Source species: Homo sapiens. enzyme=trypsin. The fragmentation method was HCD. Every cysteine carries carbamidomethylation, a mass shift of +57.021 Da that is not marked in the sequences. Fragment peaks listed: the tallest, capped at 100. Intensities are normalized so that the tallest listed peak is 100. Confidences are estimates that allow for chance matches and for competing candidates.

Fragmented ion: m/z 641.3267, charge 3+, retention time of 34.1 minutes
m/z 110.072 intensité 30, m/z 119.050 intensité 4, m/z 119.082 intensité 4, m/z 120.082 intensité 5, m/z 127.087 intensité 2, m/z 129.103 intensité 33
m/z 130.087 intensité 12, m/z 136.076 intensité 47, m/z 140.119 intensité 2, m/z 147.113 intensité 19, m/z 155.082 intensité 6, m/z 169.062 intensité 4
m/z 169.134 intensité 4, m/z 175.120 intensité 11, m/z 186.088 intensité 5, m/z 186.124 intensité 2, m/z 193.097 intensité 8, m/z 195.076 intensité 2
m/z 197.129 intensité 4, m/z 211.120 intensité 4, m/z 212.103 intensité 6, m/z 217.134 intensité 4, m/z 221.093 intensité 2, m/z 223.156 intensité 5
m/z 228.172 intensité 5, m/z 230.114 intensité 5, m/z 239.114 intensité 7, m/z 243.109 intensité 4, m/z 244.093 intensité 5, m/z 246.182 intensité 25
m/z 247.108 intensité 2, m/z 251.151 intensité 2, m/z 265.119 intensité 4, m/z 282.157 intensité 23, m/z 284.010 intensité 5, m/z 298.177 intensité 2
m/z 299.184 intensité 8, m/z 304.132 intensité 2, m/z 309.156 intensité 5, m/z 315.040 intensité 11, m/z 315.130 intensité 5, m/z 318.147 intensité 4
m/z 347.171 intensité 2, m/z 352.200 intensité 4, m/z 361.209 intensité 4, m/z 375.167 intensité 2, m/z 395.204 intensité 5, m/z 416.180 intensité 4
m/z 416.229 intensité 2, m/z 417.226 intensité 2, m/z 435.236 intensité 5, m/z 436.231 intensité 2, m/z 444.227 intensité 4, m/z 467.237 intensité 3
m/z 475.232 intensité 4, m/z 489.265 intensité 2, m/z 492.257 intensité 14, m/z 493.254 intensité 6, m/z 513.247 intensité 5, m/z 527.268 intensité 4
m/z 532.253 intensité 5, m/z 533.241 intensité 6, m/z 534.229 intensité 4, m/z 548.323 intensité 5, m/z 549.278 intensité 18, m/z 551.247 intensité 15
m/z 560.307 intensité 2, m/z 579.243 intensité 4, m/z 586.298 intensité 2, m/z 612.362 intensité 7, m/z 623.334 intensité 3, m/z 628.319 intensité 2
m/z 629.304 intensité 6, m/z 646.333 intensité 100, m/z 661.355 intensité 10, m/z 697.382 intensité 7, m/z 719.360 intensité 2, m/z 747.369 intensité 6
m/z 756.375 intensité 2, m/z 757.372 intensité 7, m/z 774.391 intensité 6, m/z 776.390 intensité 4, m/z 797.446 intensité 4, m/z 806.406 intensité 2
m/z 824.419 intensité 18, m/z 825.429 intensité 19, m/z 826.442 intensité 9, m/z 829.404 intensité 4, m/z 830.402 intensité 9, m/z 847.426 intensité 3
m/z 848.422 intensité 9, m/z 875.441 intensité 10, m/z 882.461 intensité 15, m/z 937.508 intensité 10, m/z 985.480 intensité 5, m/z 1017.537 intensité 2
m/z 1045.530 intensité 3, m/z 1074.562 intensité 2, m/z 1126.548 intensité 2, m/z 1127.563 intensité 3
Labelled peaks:
147.113  y(1)
246.182  y(2)
361.209  y(3)
489.265  y(4)
560.307  y(5)
661.355  y(6)
824.419  y(7)
937.508  y(8)
1074.562  y(9)
186.124  b(2)
551.247  b(5)
747.369  b(7)
848.422  b(8)
985.480  b(9)
129.103  y(1)-H2O
130.087  y(1)-NH3
228.172  y(2)-H2O
806.406  y(7)-H2O
533.241  b(5)-H2O
830.402  b(8)-H2O
298.177  internal-PVT
315.130  internal-AQD
352.200  internal-THI
416.180  internal-TAQD
435.236  internal-PVTH
548.323  internal-PVTHI
110.072  Imm-H
136.076  Imm-Y
825.429  y(7) isotope
Putative IDs:
- KGSYN[Deamidated]PVTHIYTAQDVK | 0.99
Molecular formula: C86H132N22O28
Monoisotopic mass: 1920.9581 Da
Share of listed intensity explained: 41%
Bonds covered: 12 of 16
Species: Homo sapiens